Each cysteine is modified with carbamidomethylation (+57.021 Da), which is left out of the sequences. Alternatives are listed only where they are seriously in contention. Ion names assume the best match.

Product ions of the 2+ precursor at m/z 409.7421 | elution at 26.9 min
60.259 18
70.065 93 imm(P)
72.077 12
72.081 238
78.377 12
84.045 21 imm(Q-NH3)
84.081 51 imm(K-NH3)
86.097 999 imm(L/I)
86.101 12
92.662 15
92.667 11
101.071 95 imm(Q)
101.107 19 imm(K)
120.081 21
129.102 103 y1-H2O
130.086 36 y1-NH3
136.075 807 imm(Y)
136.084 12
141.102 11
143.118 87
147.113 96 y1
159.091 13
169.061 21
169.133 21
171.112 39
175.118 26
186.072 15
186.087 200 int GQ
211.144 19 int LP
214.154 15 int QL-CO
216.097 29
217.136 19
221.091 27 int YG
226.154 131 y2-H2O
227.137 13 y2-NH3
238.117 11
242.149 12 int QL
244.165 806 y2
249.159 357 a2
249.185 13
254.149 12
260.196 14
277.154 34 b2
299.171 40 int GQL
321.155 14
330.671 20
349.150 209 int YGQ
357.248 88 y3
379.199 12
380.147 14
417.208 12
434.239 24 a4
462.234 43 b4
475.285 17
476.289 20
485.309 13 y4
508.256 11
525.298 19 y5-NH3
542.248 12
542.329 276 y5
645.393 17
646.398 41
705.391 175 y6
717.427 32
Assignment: LYGQLPK
Confidence: 99%
Monoisotopic mass: 817.4698 Da; Share of listed intensity explained: 84%; Cleavages seen: 6 of 6; Peptide ends: one end was not made by the enzyme

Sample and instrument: The specimen is from Homo sapiens. Experimental condition: material: saliva. Proteins were digested with trypsin. For these measurements the instrument was Q Exactive and fragmentation was done by HCD.